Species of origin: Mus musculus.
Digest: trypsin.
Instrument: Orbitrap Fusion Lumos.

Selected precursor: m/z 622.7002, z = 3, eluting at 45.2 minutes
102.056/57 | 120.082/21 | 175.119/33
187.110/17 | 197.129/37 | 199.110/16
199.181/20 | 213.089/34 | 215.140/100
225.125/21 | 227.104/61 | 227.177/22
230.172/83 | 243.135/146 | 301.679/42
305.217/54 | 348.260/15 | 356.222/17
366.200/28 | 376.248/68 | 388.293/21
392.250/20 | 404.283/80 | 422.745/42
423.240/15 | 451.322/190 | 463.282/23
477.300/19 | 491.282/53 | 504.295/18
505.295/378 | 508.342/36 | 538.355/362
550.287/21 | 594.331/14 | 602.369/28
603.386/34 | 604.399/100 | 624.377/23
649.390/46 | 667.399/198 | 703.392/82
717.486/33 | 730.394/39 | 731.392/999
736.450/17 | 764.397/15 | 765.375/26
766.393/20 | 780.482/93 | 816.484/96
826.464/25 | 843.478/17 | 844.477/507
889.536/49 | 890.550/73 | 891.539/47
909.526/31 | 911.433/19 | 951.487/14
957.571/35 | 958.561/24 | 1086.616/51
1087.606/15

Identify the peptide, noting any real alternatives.
[TMTpro]-AEPEILELESK[TMTpro]
ID confidence: 99%

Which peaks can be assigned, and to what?
mz,ion
102.056,Imm-E
199.110,int EP-CO
199.181,int IL-CO
215.140,int EI-CO
225.125,int EI-H2O
227.104,int EP
227.177,int IL
243.135,int EI
305.217,cleaved tag
348.260,a1+
356.222,int EIL
451.322,y1+
477.300,a2+
505.295,b2+
538.355,y2+
649.390,y3-H2O+
667.399,y3+
703.392,a4+
731.392,b4+
780.482,y4+
816.484,a5+
826.464,b5-H2O+
844.477,b5+
909.526,y5+